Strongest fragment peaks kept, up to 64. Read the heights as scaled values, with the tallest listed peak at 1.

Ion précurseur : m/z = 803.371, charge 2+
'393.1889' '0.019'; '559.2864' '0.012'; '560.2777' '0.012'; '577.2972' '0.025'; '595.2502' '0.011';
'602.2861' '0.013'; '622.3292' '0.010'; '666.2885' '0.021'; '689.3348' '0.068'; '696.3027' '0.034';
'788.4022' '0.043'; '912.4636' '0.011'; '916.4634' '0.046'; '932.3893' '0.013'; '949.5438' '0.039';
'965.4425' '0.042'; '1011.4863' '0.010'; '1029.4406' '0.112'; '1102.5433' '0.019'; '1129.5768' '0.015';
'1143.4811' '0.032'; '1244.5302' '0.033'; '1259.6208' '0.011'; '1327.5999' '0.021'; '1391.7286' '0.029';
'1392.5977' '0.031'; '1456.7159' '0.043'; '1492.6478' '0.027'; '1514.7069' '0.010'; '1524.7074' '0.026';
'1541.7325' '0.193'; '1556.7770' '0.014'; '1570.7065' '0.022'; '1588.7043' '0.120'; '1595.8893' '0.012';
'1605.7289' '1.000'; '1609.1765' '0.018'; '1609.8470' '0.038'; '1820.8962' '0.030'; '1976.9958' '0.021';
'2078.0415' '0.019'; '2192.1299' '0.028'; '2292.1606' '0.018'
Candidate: ITFTNPEHASDAM[Oxidation]R
How sure: 0.99
Mods: oxidation on M13
Monoisotopic mass: 1604.7253 Da
Bonds covered: 9 of 13
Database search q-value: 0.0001
Source protein: RNA-binding protein 3 (Rbm3, O89086)
Species: Mus musculus
Neutral mass: 1604.727 Da
Stretches of unproven order: E7-H8, S10-D11, A12-R14
Ions assigned:
- 393.1889: y_3
- 595.2502: y_5
- 666.2885: y_6
- 932.3893: y_8
- 1029.4406: y_9
- 1143.4811: y_10
- 1244.5302: y_11
- 696.3027: y_12++
- 1492.6478: y_13
- 577.2972: b_5
- 1011.4863: b_9
- 602.2861: y_6-CH4SO
- 965.4425: y_9-CH4SO
- 1327.5999: y_12-CH4SO
- 559.2864: b_5-H2O
- 1605.7289: prec

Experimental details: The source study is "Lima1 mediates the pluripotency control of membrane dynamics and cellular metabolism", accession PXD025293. The sample was obtained from Mus musculus. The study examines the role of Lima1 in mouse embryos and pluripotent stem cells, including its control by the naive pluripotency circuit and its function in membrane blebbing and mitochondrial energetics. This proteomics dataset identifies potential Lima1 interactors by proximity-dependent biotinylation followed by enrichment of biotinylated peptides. Recorded for this sample: treatment: proximity-dependent biotinylation of Lima1 interactors; extract: anti-biotin antibody enrichment of biotinylated peptides. Proteins were subjected to digestion with trypsin. Instrument of acquisition: timsTOF Pro. Charge deconvolution was applied to those fragments whose charge was readable.